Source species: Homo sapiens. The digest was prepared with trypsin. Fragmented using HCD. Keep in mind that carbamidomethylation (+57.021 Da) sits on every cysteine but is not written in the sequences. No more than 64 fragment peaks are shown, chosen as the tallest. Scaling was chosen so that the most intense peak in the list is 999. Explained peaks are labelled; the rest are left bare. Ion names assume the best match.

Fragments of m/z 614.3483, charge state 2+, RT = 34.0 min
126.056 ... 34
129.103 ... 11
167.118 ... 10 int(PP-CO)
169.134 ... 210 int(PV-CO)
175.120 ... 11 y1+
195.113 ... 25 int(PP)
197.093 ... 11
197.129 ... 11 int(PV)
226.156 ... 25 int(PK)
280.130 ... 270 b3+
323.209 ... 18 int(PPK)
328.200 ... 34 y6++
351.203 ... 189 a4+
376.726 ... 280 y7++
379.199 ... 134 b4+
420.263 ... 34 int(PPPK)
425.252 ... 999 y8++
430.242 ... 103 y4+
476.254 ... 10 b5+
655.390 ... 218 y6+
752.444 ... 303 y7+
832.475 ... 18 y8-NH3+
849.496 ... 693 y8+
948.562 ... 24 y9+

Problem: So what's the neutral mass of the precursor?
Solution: 1226.682 Da = 2 × (m/z − 1.00728).

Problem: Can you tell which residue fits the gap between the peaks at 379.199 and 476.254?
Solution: The gap comes to 97.055. The residue that fits is proline (P), residue mass 97.053.

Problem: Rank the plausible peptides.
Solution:
1. (pyro)-QAPVPPPKPASR [firm, 99%]

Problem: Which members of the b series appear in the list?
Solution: b3, b4 and b5.